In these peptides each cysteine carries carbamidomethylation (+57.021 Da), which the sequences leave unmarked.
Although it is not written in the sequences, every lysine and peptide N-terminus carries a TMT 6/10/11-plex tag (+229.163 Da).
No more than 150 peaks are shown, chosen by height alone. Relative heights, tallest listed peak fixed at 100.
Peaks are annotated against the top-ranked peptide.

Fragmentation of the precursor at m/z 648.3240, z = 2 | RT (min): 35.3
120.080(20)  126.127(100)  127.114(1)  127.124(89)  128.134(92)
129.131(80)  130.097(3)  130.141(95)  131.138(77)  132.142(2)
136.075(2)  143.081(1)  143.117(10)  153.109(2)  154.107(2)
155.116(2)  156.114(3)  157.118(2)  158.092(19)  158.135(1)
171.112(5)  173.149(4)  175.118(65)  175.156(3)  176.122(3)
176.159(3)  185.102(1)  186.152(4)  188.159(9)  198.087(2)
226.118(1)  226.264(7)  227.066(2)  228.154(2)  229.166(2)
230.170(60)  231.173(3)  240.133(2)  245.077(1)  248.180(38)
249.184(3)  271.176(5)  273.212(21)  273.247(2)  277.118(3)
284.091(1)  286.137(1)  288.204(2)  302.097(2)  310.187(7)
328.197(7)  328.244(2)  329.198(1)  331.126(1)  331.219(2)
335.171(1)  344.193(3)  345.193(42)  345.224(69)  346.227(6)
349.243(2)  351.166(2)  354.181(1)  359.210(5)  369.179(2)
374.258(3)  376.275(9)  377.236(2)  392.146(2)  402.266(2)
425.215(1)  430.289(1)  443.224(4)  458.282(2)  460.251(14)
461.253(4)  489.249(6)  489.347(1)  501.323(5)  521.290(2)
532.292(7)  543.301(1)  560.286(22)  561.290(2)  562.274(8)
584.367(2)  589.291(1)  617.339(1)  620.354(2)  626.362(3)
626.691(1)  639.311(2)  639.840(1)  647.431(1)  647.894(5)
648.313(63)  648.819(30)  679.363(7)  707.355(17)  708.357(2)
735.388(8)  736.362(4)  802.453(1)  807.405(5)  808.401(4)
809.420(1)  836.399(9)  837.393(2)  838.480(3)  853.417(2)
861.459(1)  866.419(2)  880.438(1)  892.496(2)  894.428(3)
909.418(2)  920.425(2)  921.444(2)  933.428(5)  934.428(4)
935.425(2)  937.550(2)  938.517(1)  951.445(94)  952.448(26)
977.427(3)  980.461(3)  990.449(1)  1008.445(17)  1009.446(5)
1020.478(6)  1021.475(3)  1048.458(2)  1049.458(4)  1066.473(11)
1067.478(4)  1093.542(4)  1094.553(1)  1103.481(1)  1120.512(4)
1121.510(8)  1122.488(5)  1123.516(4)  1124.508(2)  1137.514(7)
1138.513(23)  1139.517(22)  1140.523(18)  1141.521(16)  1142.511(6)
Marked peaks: y1 +R (175.118) | y2 +L (288.204) | y3 +G (345.224) | y4 +D (460.251) | y5 +E (589.291) | y6 +F (736.362) | y7 +A (807.405) | y8 +S (894.428) | y9 +G (951.445) | b1 +D (345.193) | b3 +GS (489.249) | b4 +A (560.286) | b5 +F (707.355) | b6 +E (836.399) | b8 +DG (1008.445) | y1-NH3 (158.092) | y2-NH3 (271.176) | y3-NH3 (328.197) | y4-NH3 (443.224) | b8-H2O (990.449) | a4 (532.292) | a5 (679.363) | a6 (808.401) | precursor-H2O++ (639.311) | internal GL-CO (143.117) | internal GL (171.112) | internal ED-H2O (227.066) | internal ED (245.077) | internal FE (277.118) | internal DGL (286.137) | internal EDG (302.097) | internal FED (392.146) | Imm-F (120.080) | tag ion (230.170) | tag reporter (126.127) | tag reporter (127.124) | tag reporter (128.134) | tag reporter (129.131) | tag reporter (130.141) | tag reporter (131.138) | tag reporter iso1 (132.142) | y1 iso1 (176.122) | tag ion iso1 (231.173) | y3-NH3 iso1 (329.198) | y3 iso1 (346.227) | y4 iso1 (461.253) | b4 iso1 (561.290) | b5 iso1 (708.357) | y9 iso1 (952.448) | b8 iso1 (1009.446)
Candidate sequences: {"DGSAFEDGLR": "99%"}
Formula: C52[13C]4H87N14[15N]O20
Bond coverage: 9 of 9
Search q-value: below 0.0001
Organism: Homo sapiens
Order taken from the database: none

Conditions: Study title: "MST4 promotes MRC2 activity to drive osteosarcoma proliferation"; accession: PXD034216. Sampled organism(s): Homo sapiens. Experimental condition: strain: SaOS-2; material: osteosarcoma cells; tmt mix: MST4 overexpression and empty vector control, three replicates each. The peptides result from digestion with trypsin. MS2 spectra: HCD, acquired on Orbitrap Fusion.